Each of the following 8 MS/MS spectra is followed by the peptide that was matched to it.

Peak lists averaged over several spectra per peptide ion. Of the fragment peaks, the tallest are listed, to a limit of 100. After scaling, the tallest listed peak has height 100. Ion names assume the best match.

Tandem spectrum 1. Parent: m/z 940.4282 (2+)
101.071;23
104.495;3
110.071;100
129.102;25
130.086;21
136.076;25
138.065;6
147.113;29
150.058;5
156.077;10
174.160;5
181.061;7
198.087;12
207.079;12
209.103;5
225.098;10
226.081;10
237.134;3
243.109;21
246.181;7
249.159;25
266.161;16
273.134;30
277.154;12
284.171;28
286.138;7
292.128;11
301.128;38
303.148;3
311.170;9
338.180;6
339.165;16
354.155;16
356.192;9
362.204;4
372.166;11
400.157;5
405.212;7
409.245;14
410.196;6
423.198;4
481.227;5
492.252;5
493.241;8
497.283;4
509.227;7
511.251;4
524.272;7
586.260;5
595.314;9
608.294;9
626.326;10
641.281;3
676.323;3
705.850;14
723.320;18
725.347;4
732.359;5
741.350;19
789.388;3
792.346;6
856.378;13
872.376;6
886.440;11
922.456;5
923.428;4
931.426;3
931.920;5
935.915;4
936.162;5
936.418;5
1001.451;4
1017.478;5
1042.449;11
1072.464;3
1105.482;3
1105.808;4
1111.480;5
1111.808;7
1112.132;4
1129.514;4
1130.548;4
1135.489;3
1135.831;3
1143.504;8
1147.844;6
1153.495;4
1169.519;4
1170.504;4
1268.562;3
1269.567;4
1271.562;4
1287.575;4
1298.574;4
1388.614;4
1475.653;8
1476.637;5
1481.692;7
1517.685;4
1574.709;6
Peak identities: 150.058 [y1 +M], 207.079 [y2 +G], 1287.575 [y13], 1388.614 [y14 +T], 1475.653 [y15 +S], 277.154 [b2 +IY], 405.212 [b3 +Q], 492.252 [b4 +S], 1017.478 [b9], 509.227 [b9²⁺], 1130.548 [b10 +I], 1517.685 [b14], 1574.709 [b15 +G], 1269.567 [y13-H2O], 676.323 [b6-H2O], 792.346 [b7-NH3], 249.159 [a2], 931.426 [parent-H2O²⁺], 931.920 [parent-NH3²⁺], 101.071 [imm(Q)], 110.071 [imm(H)], 136.076 [imm(Y)], 1476.637 [y15 M+1]
Best match: IYQSTTN[Deamidated]AHINTGDGVGM, 90%; IYQSTTNAHIN[Deamidated]TGDGVGM, 5%
Positional isomers that this scan does not fully resolve.

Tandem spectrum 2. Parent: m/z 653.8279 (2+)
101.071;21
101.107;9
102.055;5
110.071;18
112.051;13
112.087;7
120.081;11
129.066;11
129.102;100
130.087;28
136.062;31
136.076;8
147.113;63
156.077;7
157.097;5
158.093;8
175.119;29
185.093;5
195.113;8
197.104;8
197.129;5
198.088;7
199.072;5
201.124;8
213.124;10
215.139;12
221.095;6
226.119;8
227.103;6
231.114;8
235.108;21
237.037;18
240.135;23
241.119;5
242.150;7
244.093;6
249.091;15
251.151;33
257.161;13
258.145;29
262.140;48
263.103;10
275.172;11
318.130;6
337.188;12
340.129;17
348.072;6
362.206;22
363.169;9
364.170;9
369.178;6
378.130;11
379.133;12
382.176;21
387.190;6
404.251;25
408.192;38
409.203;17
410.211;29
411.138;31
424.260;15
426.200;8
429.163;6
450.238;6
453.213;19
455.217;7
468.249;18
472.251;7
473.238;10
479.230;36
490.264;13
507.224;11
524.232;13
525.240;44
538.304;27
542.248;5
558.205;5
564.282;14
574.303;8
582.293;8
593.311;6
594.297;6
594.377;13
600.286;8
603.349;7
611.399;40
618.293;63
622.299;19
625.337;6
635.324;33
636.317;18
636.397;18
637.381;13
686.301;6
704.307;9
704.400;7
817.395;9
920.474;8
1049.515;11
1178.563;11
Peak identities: 147.113 [y1 +K], 275.172 [y2 +Q], 362.206 [y3 +S], 490.264 [y4 +Q], 603.349 [y5 +L], 704.400 [y6 +T], 920.474 [y8 +SE], 1049.515 [y9 +E], 1178.563 [y10 +E], 258.145 [b2 +KE], 387.190 [b3 +E], 704.307 [b6 +SET], 817.395 [b7 +L], 409.203 [b7²⁺], 473.238 [b8²⁺ +Q], 129.102 [y1-H2O], 130.087 [y1-NH3], 257.161 [y2-H2O], 472.251 [y4-H2O], 240.135 [b2-H2O], 241.119 [b2-NH3], 369.178 [b3-H2O], 686.301 [b6-H2O], 101.107 [a1], 318.130 [internal SET], 101.071 [imm(Q)], 102.055 [imm(E)]
Best match: KEESETLQSQK, 99%

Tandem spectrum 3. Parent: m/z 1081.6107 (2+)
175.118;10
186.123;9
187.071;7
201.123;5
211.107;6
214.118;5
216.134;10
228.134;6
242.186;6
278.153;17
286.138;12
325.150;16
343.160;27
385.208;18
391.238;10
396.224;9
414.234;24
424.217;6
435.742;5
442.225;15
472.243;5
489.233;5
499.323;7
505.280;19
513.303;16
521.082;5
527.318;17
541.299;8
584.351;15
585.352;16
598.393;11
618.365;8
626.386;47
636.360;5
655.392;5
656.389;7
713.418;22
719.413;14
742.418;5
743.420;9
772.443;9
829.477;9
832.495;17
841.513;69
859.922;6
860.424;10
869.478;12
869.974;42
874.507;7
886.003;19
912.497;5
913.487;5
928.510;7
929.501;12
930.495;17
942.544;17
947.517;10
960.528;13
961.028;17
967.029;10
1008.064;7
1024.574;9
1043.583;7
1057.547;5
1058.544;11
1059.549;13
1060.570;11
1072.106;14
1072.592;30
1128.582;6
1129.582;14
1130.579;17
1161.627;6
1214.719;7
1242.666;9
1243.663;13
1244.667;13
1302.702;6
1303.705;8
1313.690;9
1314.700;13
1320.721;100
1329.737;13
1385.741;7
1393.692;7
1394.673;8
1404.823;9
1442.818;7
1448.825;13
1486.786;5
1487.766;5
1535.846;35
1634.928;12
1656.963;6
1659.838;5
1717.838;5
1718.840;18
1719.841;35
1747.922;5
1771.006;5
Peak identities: 278.153 [y2 +MK], 391.238 [y3 +L], 961.028 [y17²⁺], 242.186 [b2 +IK], 414.234 [b4 +GD], 527.318 [b5 +L], 626.386 [b6 +V], 713.418 [b7 +S], 841.513 [b8 +K], 1214.719 [b11 +PYI], 1329.737 [b12 +D], 1442.818 [b13 +I], 772.443 [b14²⁺ +T], 1656.963 [b15 +L], 489.233 [y4-NH3], 930.495 [y8-H2O], 1043.583 [y9-H2O], 1303.705 [y11-H2O], 396.224 [b4-H2O], 499.323 [a5], 598.393 [a6], 1072.592 [parent-H2O²⁺], 286.138 [internal GDL], 385.208 [internal GDLV]
Best match: IKGDLVSKPYIDITLN[Deamidated]LMK, 99%

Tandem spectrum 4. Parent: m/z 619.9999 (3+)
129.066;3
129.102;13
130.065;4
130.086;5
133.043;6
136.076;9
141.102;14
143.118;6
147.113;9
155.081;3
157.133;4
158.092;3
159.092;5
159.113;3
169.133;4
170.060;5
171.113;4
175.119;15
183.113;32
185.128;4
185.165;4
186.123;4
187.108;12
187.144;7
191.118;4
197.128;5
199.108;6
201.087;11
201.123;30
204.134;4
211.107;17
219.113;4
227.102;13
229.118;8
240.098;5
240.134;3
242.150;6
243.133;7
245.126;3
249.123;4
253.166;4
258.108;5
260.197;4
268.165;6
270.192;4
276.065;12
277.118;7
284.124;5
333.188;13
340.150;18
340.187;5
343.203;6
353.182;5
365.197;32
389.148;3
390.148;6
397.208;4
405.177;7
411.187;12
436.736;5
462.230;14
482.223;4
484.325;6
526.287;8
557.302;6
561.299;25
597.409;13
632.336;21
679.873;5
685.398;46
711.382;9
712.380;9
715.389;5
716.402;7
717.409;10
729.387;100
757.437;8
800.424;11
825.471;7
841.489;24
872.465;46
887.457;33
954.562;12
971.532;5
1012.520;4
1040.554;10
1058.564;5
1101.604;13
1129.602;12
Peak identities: 175.119 [y1 +R], 333.188 [y3 +AS], 462.230 [y4 +E], 561.299 [y5 +V], 632.336 [y6 +A], 729.387 [y7 +P], 365.197 [y7²⁺], 800.424 [y8 +A], 887.457 [y9 +S], 270.192 [b2 +IR], 484.325 [b4 +LT], 597.409 [b5 +L], 757.437 [b6 +C[Carbamidomethyl]], 872.465 [b7 +D], 436.736 [b7²⁺], 971.532 [b8 +V], 1058.564 [b9 +S], 1129.602 [b10 +A], 158.092 [y1-NH3], 245.126 [y2-NH3], 711.382 [y7-H2O], 253.166 [b2-NH3], 1040.554 [b9-H2O], 1101.604 [a10], 143.118 [internal AV-CO], 159.113 [internal VS-CO], 171.113 [internal AV], 187.108 [internal VS], 201.087 [internal EA], 201.123 [internal VE-CO], 211.107 [internal VE-H2O], 229.118 [internal VE], 240.134 [internal APA], 268.165 [internal PAV], 276.065 [internal C[Carbamidomethyl]D], 389.148 [internal LC[Carbamidomethyl]D], 397.208 [internal PAVE], 133.043 [imm(C(cam))]
Best match: IRLTLC[Carbamidomethyl]DVSAPAVEASR, 99%

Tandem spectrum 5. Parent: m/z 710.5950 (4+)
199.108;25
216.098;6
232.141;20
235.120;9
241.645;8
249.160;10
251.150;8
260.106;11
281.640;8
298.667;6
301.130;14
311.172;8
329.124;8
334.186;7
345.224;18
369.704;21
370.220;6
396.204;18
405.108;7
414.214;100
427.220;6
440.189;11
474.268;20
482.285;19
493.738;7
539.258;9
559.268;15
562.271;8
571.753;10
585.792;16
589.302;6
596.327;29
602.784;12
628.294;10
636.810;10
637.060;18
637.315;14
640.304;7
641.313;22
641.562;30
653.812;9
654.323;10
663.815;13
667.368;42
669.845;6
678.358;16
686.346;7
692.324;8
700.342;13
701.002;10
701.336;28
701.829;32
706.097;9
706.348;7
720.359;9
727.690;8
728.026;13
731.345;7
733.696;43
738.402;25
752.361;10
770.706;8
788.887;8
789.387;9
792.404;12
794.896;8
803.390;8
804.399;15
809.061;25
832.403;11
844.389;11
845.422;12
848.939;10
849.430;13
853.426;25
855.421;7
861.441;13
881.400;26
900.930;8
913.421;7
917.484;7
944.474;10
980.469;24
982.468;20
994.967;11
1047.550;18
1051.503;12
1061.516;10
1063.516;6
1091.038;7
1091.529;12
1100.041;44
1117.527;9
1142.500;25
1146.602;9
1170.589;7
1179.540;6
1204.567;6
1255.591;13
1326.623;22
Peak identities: 232.141 [y2 +GR], 345.224 [y3 +I], 482.285 [y4 +H], 241.645 [y4²⁺], 789.387 [y14²⁺], 641.562 [y23⁴⁺], 414.214 [b3 +IYH], 640.304 [b5 +PE], 700.342 [b12²⁺], 792.404 [b14²⁺ +IA], 848.939 [b15²⁺ +L], 701.002 [b18³⁺ +C[Carbamidomethyl]ED], 1179.540 [b21²⁺ +AAN[Deamidated]], 1091.529 [y20-H2O²⁺], 1204.567 [y22-H2O²⁺], 396.204 [b3-H2O], 249.160 [a2], 706.097 [parent-H2O⁴⁺], 706.348 [parent-NH3⁴⁺], 405.108 [internal C[Carbamidomethyl]ED], 849.430 [b15²⁺ M+1]
Best match: IYHPEPLTSHSHIALC[Carbamidomethyl]EDAAN[Deamidated]HIGR, 90%

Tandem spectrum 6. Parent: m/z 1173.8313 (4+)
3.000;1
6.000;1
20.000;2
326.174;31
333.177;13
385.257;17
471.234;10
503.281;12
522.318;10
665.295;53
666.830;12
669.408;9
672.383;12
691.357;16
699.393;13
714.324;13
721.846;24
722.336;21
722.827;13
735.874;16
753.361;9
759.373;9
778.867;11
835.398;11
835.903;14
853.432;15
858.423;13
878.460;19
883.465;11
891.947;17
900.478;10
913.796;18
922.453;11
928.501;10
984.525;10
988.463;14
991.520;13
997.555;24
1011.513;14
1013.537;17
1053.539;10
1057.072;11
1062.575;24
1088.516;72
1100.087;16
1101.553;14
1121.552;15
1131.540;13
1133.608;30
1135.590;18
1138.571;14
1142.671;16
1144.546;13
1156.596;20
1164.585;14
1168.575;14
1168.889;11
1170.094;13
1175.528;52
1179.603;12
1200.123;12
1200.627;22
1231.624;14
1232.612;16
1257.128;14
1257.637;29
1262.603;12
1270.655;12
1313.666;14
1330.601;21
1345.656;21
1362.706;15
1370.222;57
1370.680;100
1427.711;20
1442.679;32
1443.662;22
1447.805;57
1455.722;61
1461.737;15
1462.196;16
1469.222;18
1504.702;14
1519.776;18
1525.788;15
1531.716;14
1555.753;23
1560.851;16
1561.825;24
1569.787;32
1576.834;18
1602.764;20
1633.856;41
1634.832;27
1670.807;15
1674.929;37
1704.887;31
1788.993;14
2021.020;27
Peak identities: 385.257 [y3 +PLR], 522.318 [y4 +H], 1013.537 [y8], 1100.087 [y19²⁺], 1135.590 [y20²⁺ +A], 1200.123 [y21²⁺ +E], 1257.128 [y22²⁺ +N], 1370.222 [y24²⁺ +PE], 913.796 [y24³⁺], 1455.722 [y26²⁺ +GN], 665.295 [b12²⁺], 1442.679 [b13 +I], 721.846 [b13²⁺], 1555.753 [b14 +I], 835.398 [b15²⁺ +N], 891.947 [b16²⁺ +I], 991.520 [y17-NH3²⁺], 1138.571 [b21-H2O²⁺], 722.336 [b13²⁺ M+1], 722.827 [b13²⁺ M+2], 835.903 [b15²⁺ M+1], 1200.627 [y21²⁺ M+1], 1257.637 [y22²⁺ M+1], 1443.662 [b13 M+1]
Best match: IIENAGNRC[Carbamidomethyl]DGEIINIGNPENEASIEELGEMLLASFEKHPLR, 90%

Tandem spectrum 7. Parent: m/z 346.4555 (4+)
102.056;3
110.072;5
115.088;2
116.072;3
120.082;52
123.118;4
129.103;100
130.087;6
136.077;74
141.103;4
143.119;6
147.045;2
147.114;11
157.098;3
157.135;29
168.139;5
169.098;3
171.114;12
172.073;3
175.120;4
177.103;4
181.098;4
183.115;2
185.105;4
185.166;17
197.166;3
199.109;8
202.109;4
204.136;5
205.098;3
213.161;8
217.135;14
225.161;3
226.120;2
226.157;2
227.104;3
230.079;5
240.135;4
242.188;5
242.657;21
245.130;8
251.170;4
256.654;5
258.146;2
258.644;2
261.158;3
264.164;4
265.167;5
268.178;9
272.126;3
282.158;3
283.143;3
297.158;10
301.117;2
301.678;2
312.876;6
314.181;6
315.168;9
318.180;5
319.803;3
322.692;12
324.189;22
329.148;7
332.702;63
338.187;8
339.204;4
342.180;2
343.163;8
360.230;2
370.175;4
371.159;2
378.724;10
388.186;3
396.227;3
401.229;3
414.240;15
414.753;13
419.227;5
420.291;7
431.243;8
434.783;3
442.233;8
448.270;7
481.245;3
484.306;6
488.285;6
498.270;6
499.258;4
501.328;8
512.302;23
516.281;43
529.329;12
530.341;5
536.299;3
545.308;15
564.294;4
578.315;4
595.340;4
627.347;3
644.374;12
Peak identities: 147.114 [y1 +K], 261.158 [y2 +N], 318.180 [y3 +G], 419.227 [y4 +T], 516.281 [y5 +P], 258.644 [y5²⁺], 644.374 [y6 +K], 322.692 [y6²⁺], 414.753 [y8²⁺ +AI], 213.161 [b2 +IV], 442.233 [b5 +GDG], 129.103 [y1-H2O], 130.087 [y1-NH3], 498.270 [y5-H2O], 499.258 [y5-NH3], 627.347 [y6-NH3], 314.181 [y6-NH3²⁺], 185.166 [a2], 242.188 [a3], 414.240 [a5]
Best match: IVGDGIAIKPTGNK, 99%

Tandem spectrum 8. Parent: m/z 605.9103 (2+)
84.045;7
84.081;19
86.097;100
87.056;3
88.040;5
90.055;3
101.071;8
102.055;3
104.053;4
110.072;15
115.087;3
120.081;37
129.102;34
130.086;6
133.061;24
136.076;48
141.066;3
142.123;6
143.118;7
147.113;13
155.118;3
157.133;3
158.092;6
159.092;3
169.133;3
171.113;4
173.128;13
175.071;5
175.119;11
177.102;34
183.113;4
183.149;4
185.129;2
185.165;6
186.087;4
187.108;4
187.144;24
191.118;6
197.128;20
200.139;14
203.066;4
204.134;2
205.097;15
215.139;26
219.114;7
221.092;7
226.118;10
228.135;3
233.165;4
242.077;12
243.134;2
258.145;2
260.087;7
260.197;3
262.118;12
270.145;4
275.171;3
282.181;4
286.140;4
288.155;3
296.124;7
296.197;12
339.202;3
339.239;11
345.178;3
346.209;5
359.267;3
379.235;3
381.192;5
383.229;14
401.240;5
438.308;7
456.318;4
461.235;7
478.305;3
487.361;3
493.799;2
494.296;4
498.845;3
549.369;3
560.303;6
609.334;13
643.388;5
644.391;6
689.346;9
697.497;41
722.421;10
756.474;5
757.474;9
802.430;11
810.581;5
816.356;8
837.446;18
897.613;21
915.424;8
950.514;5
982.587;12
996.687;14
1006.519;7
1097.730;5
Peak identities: 147.113 [y1 +K], 260.197 [y2 +L], 359.267 [y3 +V], 487.361 [y4 +K], 697.497 [y6 +PL], 810.581 [y7 +I], 897.613 [y8 +S], 996.687 [y9 +V], 498.845 [y9²⁺], 1097.730 [y10 +T], 549.369 [y10²⁺], 215.139 [b2 +IT], 401.240 [b4 +VS], 129.102 [y1-H2O], 130.086 [y1-NH3], 197.128 [b2-H2O], 296.197 [b3-H2O], 383.229 [b4-H2O], 187.144 [a2], 270.145 [internal TVS-H2O], 288.155 [internal TVS], 339.239 [internal PLK], 438.308 [internal PLKV], 84.081 [imm(K-NH3)], 86.097 [imm(L/I)]
Best match: ITVSIPLKVLK, 99%

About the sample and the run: The biological material was derived from Escherichia coli. Spectra were acquired by HCD fragmentation.